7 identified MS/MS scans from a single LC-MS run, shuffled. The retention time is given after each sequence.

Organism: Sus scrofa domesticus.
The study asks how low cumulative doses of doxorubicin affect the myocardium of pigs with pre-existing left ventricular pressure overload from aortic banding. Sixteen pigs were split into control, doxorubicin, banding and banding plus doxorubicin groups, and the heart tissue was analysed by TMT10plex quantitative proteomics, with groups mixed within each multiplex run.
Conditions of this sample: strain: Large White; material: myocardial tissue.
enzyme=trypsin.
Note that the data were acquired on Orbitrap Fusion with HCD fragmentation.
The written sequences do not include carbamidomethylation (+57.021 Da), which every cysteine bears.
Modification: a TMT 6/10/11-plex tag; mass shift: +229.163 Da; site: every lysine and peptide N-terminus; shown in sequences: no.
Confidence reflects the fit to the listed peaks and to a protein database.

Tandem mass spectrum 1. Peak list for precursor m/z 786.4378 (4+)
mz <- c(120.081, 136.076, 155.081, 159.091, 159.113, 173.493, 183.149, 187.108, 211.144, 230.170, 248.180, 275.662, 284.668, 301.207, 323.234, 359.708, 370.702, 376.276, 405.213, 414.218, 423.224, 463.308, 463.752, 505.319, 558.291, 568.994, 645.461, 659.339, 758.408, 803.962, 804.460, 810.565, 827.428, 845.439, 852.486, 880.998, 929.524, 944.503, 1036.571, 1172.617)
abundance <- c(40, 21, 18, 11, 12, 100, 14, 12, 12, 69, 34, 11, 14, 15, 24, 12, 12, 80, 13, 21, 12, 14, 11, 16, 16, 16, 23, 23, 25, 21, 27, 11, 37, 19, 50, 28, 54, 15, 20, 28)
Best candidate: APCTVSVLDIPGPPINFVFEDIRK (prob. 99%)
Peak identities:
* 376.276 = y1
* 230.170 = whole tag
* 929.524 = y14 2+
* 852.486 = y12 2+
* 120.081 = immonium F
* 827.428 = b6-H2O
* 1172.617 = b9
* 880.998 = y13 2+
* 804.460 = y11 2+ 13C
* 758.408 = b5
* 323.234 = y3 2+
* 645.461 = y3
* 659.339 = b4
* 803.962 = y11 2+
* 845.439 = b6
* 155.081 = int PG
* 558.291 = b3
* 944.503 = b7
* 301.207 = b1
* 183.149 = int IP-CO
* 211.144 = int IP
* 187.108 = int VS
* 159.113 = int VS-CO
RT (min): 272.5

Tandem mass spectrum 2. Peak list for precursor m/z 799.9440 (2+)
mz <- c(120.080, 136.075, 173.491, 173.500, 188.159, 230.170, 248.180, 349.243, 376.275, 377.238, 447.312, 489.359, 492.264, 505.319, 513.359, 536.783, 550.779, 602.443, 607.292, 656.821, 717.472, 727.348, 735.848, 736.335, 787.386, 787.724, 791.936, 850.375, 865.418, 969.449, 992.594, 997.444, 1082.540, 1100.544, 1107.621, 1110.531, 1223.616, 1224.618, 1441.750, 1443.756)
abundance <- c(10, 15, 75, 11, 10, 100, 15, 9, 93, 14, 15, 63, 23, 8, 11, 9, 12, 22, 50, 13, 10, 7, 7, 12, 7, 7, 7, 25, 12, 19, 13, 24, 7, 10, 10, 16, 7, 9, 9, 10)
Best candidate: FDDENFILK (prob. 99%)
Peak identities:
* 230.170 = whole tag
* 376.275 = y1
* 489.359 = y2
* 607.292 = b3
* 850.375 = b5
* 997.444 = b6
* 492.264 = b2
* 602.443 = y3
* 969.449 = a6
* 1110.531 = b7
* 377.238 = b1
* 992.594 = y6
* 736.335 = b4
* 120.080 = immonium F
* 1107.621 = y7
* 349.243 = a1
* 1224.618 = b8 13C
* 1082.540 = a7
* 1223.616 = b8
RT (min): 168.1

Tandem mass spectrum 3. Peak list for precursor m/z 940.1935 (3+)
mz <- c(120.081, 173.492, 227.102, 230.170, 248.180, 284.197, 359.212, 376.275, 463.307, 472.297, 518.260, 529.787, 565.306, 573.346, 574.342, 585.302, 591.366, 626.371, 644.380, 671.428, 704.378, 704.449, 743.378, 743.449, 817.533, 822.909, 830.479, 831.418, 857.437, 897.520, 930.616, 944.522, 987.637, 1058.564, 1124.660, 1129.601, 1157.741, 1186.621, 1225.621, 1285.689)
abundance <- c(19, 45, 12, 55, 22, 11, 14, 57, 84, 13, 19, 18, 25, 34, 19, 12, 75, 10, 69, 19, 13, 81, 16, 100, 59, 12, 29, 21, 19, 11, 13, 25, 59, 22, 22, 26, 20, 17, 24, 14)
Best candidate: ELTAVSNNAGVDNFGLGLLLQSK (prob. 99%)
Peak identities:
* 743.449 = b5
* 463.307 = y2
* 704.449 = y4
* 591.366 = y3
* 644.380 = b4
* 817.533 = y5
* 987.637 = y7
* 376.275 = y1
* 230.170 = whole tag
* 573.346 = b3
* 830.479 = b6
* 1129.601 = b9
* 944.522 = b7
* 1058.564 = b8
* 1157.741 = y9
* 574.342 = y3-NH3
* 120.081 = immonium F
* 1186.621 = b10
* 1285.689 = b11
* 359.212 = b1
* 472.297 = b2
* 930.616 = y6
* 284.197 = int LGL
* 626.371 = b4-H2O
RT (min): 266.5

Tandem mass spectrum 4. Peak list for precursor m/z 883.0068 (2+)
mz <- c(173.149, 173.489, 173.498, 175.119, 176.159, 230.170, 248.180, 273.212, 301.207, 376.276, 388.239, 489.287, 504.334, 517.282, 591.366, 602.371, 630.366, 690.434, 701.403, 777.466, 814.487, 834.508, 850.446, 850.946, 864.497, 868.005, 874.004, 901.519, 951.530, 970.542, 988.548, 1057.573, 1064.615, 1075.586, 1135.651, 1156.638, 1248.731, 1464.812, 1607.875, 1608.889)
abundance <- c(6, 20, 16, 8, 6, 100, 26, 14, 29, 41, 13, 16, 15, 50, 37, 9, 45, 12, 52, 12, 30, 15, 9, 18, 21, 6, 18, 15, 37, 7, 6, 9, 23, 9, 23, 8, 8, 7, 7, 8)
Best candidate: ASELALSSSVSQK (prob. 99%)
Peak identities:
* 230.170 = whole tag
* 701.403 = b5
* 517.282 = b3
* 630.366 = b4
* 376.276 = y1
* 591.366 = y3
* 951.530 = y7
* 814.487 = b6
* 301.207 = b1
* 1064.615 = y8
* 1135.651 = y9
* 864.497 = y6
* 874.004 = p-H2O 2+
* 489.287 = a3
* 901.519 = b7
* 504.334 = y2
* 273.212 = a1
* 388.239 = b2
* 690.434 = y4
* 777.466 = y5
* 602.371 = a4
* 1075.586 = b9
* 1057.573 = b9-H2O
* 1156.638 = b10-H2O
* 1248.731 = y10
* 970.542 = b8-H2O
* 1464.812 = y12
* 988.548 = b8
RT (min): 83.7

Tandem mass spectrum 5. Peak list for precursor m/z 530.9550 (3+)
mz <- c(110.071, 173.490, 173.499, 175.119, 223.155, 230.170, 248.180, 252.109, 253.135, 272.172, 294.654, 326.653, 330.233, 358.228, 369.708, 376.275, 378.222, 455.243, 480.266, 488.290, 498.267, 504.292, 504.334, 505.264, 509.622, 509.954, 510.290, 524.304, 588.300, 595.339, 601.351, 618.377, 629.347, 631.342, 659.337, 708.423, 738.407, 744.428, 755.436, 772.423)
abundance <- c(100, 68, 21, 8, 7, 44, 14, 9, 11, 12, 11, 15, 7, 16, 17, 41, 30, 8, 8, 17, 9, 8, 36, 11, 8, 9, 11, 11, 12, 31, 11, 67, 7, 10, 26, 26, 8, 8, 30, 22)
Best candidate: QM(ox)M(ox)AIHNQK (prob. 99%)
Peak identities:
* 110.071 = immonium H
* 618.377 = y3
* 230.170 = whole tag
* 376.275 = y1
* 504.334 = y2
* 378.222 = y4 2+
* 755.436 = y4
* 659.337 = b4-CH4SO
* 772.423 = b5-CH4SO
* 369.708 = y4-NH3 2+
* 358.228 = b1
* 588.300 = b3-CH4SO
* 601.351 = y3-NH3
* 505.264 = b2
* 510.290 = p-CH4SO 3+ 13C2
* 509.954 = p-CH4SO 3+ 13C
* 252.109 = int HN
* 738.407 = y4-NH3
* 509.622 = p-CH4SO 3+
* 330.233 = a1
RT (min): 14.8

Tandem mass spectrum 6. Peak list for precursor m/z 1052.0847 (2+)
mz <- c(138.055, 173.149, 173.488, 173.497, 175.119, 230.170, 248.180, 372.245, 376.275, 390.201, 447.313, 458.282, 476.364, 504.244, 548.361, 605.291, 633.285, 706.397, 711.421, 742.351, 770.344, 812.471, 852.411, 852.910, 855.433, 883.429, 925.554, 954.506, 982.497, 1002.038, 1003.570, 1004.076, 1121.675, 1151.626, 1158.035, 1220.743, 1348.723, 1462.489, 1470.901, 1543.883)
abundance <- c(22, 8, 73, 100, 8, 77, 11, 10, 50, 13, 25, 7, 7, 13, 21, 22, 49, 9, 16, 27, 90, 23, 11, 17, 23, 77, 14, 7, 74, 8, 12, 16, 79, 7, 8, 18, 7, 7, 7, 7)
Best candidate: CNEHLVPVLTYTAK (prob. 99%)
Peak identities:
* 770.344 = b4
* 1121.675 = y8
* 230.170 = whole tag
* 883.429 = b5
* 982.497 = b6
* 376.275 = y1
* 633.285 = b3
* 742.351 = a4
* 447.313 = y2
* 812.471 = y5
* 855.433 = a5
* 605.291 = a3
* 548.361 = y3
* 1220.743 = y9
* 711.421 = y4
* 925.554 = y6
* 504.244 = b2
* 390.201 = b1
* 954.506 = a6
RT (min): 101.0

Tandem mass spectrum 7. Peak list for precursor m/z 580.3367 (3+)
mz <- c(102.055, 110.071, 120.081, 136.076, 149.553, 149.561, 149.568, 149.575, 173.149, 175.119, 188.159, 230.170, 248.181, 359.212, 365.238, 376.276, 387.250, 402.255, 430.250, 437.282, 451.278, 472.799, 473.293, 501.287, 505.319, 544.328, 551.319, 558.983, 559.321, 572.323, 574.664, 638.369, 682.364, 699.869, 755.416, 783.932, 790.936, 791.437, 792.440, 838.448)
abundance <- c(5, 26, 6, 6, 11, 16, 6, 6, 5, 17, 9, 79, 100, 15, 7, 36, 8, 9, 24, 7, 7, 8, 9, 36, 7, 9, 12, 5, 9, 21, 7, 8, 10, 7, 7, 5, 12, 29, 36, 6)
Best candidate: GKEQAEFDK (prob. 98%)
Peak identities:
* 230.170 = whole tag
* 376.276 = y1
* 551.319 = b6 2+
* 682.364 = b8 2+
* 473.293 = y2-H2O
* 387.250 = b3 2+
* 638.369 = y3
* 451.278 = b4 2+
* 574.664 = p-NH3 3+
* 120.081 = immonium F
* 838.448 = y5
* 102.055 = immonium E
RT (min): 38.2